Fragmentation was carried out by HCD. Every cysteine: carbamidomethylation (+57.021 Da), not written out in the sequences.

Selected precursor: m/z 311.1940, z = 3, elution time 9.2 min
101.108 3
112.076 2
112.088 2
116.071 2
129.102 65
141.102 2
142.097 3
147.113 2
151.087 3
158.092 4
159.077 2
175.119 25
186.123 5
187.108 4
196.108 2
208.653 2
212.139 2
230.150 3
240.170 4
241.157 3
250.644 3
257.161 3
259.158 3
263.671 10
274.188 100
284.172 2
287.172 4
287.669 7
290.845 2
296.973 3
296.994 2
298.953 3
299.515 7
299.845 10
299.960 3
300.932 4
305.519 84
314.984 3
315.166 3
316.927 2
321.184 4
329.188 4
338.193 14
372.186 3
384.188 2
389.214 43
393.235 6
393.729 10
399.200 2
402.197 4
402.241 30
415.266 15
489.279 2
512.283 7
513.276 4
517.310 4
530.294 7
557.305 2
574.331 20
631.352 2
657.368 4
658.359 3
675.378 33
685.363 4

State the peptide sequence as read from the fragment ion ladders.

Precursor m/z = 311.1940, charge = 3+, neutral mass = 930.560 Da.

The y-ion series, read from the C-terminus, with a start of 19.018 (water plus a proton):
y1 175.119: +156.101 = R
y2 274.188: +99.069 = V
y3 389.214: +115.026 = D
y4 517.310: +128.096 = K
y5 574.331: +57.021 = G
y6 675.378: +101.047 = T
Going from the last y ion to the whole peptide (MH+): 256.19 = a mass that would fit K + K

Putting the steps together: [gap 256.19]TGKDVR. This is not a full sequence.

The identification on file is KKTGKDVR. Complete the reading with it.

KK weighs 256.190, for the gap of 256.19.
The whole peptide comes to 930.561 Da, against 930.560 measured.

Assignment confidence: very strong, 99%
Matched peaks:
  175.119 y1
  274.188 y2
  389.214 y3
  517.310 y4
  259.158 y4^2
  574.331 y5
  287.669 y5^2
  675.378 y6
  338.193 y6^2
  402.241 y7^2
  129.102 b2^2
  415.266 b4
  158.092 y1-NH3
  257.161 y2-NH3
  372.186 y3-NH3
  250.644 y4-NH3^2
  557.305 y5-NH3
  657.368 y6-H2O
  329.188 y6-H2O^2
  393.235 y7-H2O^2
  393.729 y7-NH3^2
  240.170 b2-NH3
  263.671 b5-NH3^2
  321.184 b6-NH3^2
  101.108 a1
  305.519 prec-NH3^3
  159.077 internal TG
  186.123 internal GK
  212.139 internal KT-H2O
  230.150 internal KT
  287.172 internal KTG
  402.197 internal TGKD
  112.088 imm. R-NH3